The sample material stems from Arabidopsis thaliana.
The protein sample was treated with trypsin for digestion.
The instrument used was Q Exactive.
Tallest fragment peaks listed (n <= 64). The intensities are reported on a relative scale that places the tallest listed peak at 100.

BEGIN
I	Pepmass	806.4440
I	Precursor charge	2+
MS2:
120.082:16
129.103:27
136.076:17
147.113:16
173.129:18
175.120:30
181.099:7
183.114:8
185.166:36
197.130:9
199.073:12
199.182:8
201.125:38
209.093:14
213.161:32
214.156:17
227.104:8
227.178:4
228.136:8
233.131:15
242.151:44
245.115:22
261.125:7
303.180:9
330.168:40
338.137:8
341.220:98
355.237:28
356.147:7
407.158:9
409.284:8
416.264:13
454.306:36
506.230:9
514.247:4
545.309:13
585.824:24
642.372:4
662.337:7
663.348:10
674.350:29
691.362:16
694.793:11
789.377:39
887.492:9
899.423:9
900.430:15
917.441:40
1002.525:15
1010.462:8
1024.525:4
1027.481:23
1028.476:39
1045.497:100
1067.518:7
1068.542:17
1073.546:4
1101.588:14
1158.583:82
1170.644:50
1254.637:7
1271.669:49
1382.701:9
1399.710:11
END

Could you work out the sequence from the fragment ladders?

Precursor: m/z 806.4440; charge: 2+; neutral mass: 1610.873 Da.

y series, read from the C-terminus, beginning at water plus a proton (19.018):
y1 175.120: +156.102 = R
y2 303.180: +128.060 = Q
y3 416.264: +113.084 = L/I
y4 545.309: +129.045 = E
y5 674.350: +129.041 = E
y6 789.377: +115.027 = D
y7 917.441: +128.064 = Q
y8 1045.497: +128.056 = Q
y9 1158.583: +113.086 = L/I
y10 1271.669: +113.086 = L/I
Mass difference, last y ion to MH+: 340.21 = an unresolved gap

Starting from a proton (1.007), the b series reads from the N-terminus:
b2 213.161: +212.154 = maybe L/I + V; order not shown
b3 341.220: +128.059 = Q
b4 454.306: +113.086 = L/I

These steps get as far as [gap 212.154]QLLQQDEELQR, leaving the gaps open. Mass does not tell L from I, so L stands for either.

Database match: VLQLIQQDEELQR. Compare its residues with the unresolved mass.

212.154 = VL (calculated 212.152)
The whole peptide comes to 1610.863 Da, against 1610.873 measured.

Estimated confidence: 99%
Peak annotations:
y1 175.120
a2 185.166
internal LI-28 199.182
b2 213.161
internal LQ-28 214.156
internal LI 227.178
internal LQ 242.151
y2 303.180
b3 341.220
internal LQL 355.237
y3 416.264
b4 454.306
y8-18(2+) 514.247
y4 545.309
y5 674.350
y11-18(2+) 691.362
y6 789.377
y7-18 899.423
y7 917.441
y8-18 1027.481
y8-17 1028.476
y8 1045.497
y9 1158.583
y10-17 1254.637
y10 1271.669
y11-17 1382.701